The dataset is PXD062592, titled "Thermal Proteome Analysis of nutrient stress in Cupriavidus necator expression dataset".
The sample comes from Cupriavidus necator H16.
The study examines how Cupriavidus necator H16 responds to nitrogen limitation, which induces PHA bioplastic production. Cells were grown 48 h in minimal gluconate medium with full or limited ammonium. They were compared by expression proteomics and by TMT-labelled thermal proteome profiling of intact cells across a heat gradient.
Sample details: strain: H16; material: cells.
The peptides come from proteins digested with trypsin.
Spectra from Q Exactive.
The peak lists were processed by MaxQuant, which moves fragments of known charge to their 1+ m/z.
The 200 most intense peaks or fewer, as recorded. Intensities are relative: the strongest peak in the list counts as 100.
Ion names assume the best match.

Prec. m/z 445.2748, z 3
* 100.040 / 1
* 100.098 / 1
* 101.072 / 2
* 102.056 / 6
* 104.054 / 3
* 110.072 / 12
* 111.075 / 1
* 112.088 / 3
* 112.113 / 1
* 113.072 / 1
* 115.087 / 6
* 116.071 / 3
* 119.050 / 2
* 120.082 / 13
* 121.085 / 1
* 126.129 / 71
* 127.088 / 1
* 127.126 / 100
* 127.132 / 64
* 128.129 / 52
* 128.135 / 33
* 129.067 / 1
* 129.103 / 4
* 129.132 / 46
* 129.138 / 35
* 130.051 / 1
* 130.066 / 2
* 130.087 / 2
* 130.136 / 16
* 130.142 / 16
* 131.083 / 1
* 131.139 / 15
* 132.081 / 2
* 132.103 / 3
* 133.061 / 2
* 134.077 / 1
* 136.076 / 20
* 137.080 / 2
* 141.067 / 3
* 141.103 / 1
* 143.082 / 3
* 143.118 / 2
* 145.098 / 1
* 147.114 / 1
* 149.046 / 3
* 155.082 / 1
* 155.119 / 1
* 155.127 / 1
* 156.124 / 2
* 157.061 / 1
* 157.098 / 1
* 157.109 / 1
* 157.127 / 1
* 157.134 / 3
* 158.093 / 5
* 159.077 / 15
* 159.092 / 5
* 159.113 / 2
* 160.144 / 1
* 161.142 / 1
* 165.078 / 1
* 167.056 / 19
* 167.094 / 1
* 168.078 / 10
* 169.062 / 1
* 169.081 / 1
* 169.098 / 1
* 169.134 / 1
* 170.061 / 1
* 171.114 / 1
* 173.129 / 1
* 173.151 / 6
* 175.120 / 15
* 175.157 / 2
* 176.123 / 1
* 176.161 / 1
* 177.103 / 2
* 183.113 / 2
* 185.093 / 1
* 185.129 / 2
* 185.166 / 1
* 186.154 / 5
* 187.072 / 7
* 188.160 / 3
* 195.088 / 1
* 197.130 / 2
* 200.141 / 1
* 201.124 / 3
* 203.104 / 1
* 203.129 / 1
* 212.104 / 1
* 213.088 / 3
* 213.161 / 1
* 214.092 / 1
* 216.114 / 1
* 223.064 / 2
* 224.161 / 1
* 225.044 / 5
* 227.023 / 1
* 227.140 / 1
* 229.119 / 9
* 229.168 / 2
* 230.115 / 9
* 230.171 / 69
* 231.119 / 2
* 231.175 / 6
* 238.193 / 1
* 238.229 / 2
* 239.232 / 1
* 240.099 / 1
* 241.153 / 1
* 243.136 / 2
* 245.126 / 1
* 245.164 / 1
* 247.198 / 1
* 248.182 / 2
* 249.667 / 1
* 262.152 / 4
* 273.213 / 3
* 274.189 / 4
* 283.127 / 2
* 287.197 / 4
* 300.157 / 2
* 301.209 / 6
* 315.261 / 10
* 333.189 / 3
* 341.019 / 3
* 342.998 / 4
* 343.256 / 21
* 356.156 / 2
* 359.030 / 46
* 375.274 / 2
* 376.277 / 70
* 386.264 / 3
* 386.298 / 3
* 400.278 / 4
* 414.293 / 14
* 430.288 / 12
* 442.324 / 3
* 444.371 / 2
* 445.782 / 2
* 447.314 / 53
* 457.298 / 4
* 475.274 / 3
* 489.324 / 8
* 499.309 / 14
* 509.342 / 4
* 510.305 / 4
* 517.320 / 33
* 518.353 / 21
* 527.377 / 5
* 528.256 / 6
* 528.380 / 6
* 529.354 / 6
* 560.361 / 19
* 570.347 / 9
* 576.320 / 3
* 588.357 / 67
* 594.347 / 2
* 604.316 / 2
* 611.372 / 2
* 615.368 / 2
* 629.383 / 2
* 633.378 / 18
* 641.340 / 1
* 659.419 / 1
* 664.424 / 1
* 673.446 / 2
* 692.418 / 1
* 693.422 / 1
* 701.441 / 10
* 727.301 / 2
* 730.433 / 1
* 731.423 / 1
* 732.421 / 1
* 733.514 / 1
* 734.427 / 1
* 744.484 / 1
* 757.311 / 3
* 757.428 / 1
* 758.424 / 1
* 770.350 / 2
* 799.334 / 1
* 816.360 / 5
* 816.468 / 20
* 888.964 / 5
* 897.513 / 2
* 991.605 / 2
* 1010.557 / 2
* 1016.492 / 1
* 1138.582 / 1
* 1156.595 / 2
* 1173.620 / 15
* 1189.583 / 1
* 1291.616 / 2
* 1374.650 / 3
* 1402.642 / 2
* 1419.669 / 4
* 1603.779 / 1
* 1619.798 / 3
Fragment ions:
376.277 → y1+
447.314 → y2+
224.161 → y2++
518.353 → y3+
633.378 → y4+
343.256 → b1+
430.288 → b2+
517.320 → b3+
588.357 → b4+
701.441 → b5+
816.468 → b6+
615.368 → y4-H2O+
499.309 → b3-H2O+
570.347 → b4-H2O+
315.261 → a1+
489.324 → a3+
560.361 → a4+
673.446 → a5+
115.087 → internal-AA-CO
131.083 → internal-SA-CO
141.067 → internal-SA-H2O
143.082 → internal-AA
157.134 → internal-AL-CO
159.077 → internal-SA
185.129 → internal-AL
187.072 → internal-DA
201.124 → internal-LD-CO
229.119 → internal-LD
300.157 → internal-ALD
230.171 → whole tag
126.129 → reporter ion
127.126 → reporter ion
127.132 → reporter ion
128.129 → reporter ion
128.135 → reporter ion
129.132 → reporter ion
129.138 → reporter ion
130.136 → reporter ion
130.142 → reporter ion
131.139 → reporter ion
231.175 → whole tag iso1
Putative peptide: (tmt)-ISSALDAAK(tmt) (confidence 99%)
PTMs: a TMT 6/10/11-plex tag on the N-terminus and a TMT 6/10/11-plex tag on K9 | Formula: C53[13C]8H106N12[15N]2O18 | Theoretical neutral mass: 1332.8019 Da | Mass error: +0.5 ppm | From protein: Acetylglutamate kinase (argB, Q0KF61) | Residues: 263-271 | Protein's organism: Cupriavidus necator